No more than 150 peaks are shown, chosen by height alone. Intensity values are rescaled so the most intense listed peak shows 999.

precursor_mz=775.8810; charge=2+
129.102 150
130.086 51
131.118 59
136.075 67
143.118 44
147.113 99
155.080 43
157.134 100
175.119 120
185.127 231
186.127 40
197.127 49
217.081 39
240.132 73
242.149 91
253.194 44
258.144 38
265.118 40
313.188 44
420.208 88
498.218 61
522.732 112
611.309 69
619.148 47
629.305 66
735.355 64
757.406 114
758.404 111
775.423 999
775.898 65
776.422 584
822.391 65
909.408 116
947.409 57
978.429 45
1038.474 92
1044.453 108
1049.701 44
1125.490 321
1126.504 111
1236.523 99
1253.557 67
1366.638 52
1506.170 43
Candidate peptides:
1. IAIQSESSSLDDSAK - 0.99
Modifications: none
Calculated monoisotopic mass: 1549.7471 Da
Error: +0.2 ppm
Explained intensity: 35%
Cleavages seen: 9 of 14
Order taken from the database: I1-A2, S9-D11, D12-A14
Peak identities:
147.113	y1
420.208	y4
735.355	y7
822.391	y8
909.408	y9
1038.474	y10
1125.490	y11
1253.557	y12
1366.638	y13
185.127	b2
129.102	y1-H2O
130.086	y1-NH3
1236.523	y12-NH3
157.134	a2
217.081	internal SE
242.149	internal IQ
313.188	internal AIQ

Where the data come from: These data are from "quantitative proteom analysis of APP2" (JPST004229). Sampled organism(s): Arabidopsis thaliana. The study examines how Rubisco large subunit (RbcL) in Arabidopsis is processed at its N-terminus by chloroplast aminopeptidases (MetAP1C, AMPP2) and the acetyltransferase GNAT7. It asks how disrupting this pathway affects Rubisco assembly, stimulation and stability. This dataset is a quantitative proteome analysis related to AMPP2. The protease here was trypsin. Fragmentation: HCD; instrument: Orbitrap Exploris 480.